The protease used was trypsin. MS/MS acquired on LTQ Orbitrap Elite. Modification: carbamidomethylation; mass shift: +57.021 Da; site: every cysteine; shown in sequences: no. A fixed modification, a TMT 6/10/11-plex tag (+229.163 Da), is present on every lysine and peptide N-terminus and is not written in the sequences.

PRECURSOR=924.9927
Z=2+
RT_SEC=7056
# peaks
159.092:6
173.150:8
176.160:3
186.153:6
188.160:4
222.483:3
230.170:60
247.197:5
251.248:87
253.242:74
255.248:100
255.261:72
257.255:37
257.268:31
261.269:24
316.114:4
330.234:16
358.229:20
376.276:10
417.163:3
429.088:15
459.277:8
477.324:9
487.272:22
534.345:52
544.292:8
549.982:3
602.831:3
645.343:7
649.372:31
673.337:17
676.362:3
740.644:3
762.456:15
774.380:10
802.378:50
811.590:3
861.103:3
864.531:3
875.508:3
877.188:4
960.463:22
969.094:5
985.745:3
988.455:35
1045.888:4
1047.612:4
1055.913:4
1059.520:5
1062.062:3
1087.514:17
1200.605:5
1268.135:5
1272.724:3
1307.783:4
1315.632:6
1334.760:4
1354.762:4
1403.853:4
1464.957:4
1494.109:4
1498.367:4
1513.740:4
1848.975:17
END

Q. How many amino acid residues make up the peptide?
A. Peptide length = 12 residues.

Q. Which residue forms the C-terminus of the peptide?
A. The residue is lysine (K).

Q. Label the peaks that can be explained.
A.
376.276,y1
477.324,y2
534.345,y3
649.372,y4
762.456,y5
1047.612,y7
358.229,b1
487.272,b2
544.292,b3
673.337,b4
802.378,b5
988.455,b6
1087.514,b7
1200.605,b8
1315.632,b9
330.234,a1
459.277,a2
645.343,a4
774.380,a5
960.463,a6
1848.975,p
316.114,internal-EGE
159.092,imm. W
230.170,tag ion

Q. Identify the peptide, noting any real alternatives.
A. QEGEEWVLN[+0.9840]GTK
Assignment confidence: 99%
Competing matches: nothing close

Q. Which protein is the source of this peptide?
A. Short-chain specific acyl-CoA dehydrogenase, mitochondrial (A0A3Q2CNT5), residues 171 to 182; number of other genes with the same peptide: 1.

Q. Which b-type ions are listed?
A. b1, b2, b3, b4, b5, b6, b7, b8 and b9.